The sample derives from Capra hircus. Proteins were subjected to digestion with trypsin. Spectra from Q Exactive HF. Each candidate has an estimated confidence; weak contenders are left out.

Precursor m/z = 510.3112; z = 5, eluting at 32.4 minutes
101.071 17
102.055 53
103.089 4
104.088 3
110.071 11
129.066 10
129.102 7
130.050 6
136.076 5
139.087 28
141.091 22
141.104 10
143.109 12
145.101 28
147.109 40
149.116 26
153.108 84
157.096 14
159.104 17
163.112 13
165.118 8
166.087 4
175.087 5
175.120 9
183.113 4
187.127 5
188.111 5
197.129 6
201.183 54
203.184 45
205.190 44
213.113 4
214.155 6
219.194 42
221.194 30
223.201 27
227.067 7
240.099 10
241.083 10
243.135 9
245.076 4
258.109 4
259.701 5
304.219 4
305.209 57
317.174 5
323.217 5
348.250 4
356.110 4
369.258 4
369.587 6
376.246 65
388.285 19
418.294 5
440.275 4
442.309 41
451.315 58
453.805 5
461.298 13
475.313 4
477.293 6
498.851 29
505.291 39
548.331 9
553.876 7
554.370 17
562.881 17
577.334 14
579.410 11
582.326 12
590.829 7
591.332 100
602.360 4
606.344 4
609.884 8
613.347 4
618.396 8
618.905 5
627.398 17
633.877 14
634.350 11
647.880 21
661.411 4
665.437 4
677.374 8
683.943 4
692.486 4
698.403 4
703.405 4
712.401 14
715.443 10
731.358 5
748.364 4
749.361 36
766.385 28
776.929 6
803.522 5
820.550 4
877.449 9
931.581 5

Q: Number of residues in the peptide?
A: 11 residues.

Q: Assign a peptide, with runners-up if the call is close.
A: (itraq8)-AEEDK(itraq8)LEQIK(itraq8)K(itraq8)
Confidence: secure, 99%
Also possible: nothing close

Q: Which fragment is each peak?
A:
  451.315 y1 +K(itraq8)
  442.309 y2++ +K(itraq8)
  498.851 y3++ +I
  562.881 y4++ +Q
  627.398 y5++ +E
  683.943 y6++ +L
  376.246 b1 +(itraq8)-A
  505.291 b2 +E
  749.361 b4 +ED
  591.332 b5++ +K(itraq8)
  647.880 b6++ +L
  712.401 b7++ +E
  554.370 y4-NH3++
  618.396 y5-H2O++
  731.358 b4-H2O
  582.326 b5-H2O++
  348.250 a1
  477.293 a2
  606.344 a3
  661.411 internal DK(itraq8)L
  677.374 internal EDK(itraq8)
  101.071 imm. Q
  102.055 imm. E
  305.209 tag ion

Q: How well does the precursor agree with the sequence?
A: Error in ppm: -6.2 (calculated m/z 510.3144).

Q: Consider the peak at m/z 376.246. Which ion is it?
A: Peak at m/z 376.246, assigned b1: the first residue (A), charge 1+.

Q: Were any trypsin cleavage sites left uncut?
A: Yes, 2: after K5 and K10.